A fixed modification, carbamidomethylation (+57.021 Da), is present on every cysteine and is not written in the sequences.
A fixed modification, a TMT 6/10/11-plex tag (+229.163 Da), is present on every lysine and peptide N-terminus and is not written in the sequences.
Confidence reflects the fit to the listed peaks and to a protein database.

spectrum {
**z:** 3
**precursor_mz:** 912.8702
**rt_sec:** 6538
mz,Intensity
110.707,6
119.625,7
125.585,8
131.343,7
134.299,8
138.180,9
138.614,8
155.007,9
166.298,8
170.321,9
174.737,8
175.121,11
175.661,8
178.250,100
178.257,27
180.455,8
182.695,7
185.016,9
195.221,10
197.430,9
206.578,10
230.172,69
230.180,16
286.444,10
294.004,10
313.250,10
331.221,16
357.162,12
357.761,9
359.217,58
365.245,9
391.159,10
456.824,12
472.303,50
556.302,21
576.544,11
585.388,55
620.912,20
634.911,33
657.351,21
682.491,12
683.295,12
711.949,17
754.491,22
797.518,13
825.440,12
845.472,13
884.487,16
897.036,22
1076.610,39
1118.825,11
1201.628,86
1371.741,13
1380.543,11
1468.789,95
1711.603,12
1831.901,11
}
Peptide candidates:
* EILPTQKPGLPCVLLLCGNR (confident, 99%)
Mods: only the fixed ones
Formula: C116[13C]8H212N30[15N]2O32S2
Share of listed intensity explained: 51%
Backbone bonds with an ion: 10 of 19
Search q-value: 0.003
Source protein: Succinate--CoA ligase (ADP-forming) (Dhaf_3089, B8G051)
Taxon: Desulfitobacterium hafniense
Precursor neutral mass: 2735.589 Da
Fragment matches:
175.12 → y_1 +R
845.47 → y_7
1201.63 → y_10 +PCV
1371.74 → y_12 +GL
1468.79 → y_13 +P
1076.61 → y_17^2
359.22 → b_1 +E
472.30 → b_2 +I
585.39 → b_3 +L
634.91 → b_7^2
711.95 → b_9^2 +PG
897.04 → b_12^2 +LPC
331.22 → a_1
357.16 → internal PCV
230.17 → whole tag

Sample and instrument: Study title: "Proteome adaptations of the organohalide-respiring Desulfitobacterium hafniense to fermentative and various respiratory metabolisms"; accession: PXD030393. The specimen is from Desulfitobacterium hafniense DCB-2. Experimental condition: strain: DCB-2; material: cells; extract: OFF-Gel peptide fraction; fraction: 12. Proteolysis: trypsin. These are HCD spectra acquired on Orbitrap Fusion Lumos.